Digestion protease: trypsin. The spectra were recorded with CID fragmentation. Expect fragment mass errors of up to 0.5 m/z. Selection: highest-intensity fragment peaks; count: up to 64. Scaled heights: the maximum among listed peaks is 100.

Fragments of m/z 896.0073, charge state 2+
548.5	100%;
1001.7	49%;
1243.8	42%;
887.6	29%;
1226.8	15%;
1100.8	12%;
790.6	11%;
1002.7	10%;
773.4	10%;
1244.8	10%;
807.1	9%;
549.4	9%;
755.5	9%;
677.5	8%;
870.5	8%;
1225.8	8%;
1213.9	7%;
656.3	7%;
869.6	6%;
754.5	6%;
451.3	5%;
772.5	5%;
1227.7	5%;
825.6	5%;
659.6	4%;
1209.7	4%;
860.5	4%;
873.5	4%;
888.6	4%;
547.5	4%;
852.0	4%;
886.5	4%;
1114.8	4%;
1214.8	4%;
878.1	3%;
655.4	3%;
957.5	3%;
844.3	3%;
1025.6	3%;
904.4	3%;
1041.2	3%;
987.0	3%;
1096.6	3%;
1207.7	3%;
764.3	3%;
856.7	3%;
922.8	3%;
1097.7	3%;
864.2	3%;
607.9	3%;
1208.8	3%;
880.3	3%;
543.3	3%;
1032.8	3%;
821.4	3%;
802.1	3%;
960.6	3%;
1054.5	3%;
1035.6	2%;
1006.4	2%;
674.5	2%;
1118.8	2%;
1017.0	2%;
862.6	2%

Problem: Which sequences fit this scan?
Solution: STAGNFLVNPLEPK[+304.2071]
Confidence: near certain, 99%

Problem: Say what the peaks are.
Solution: {"y2": 548.5, "y6": 1001.7, "b12": 1243.8, "y5": 887.6, "b12-NH3": 1226.8, "y7": 1100.8, "b8 or y4": 790.6, "y6 M+1": 1002.7, "b8-NH3": 773.4, "b12 M+1": 1244.8, "y2 M+1": 549.4, "y3": 677.5, "b12-H2O": 1225.8, "y8": 1213.9, "y1": 451.3, "b12-NH3 M+1": 1227.7, "y3-H2O": 659.6, "y5 M+1": 888.6, "b9-H2O": 886.5, "b11": 1114.8, "y8 M+1": 1214.8, "y12 2+": 802.1, "b7-NH3": 674.5}

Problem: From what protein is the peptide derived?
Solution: SRSF protein kinase 1 (SRPK1, Q96SB4), residues 473 to 486.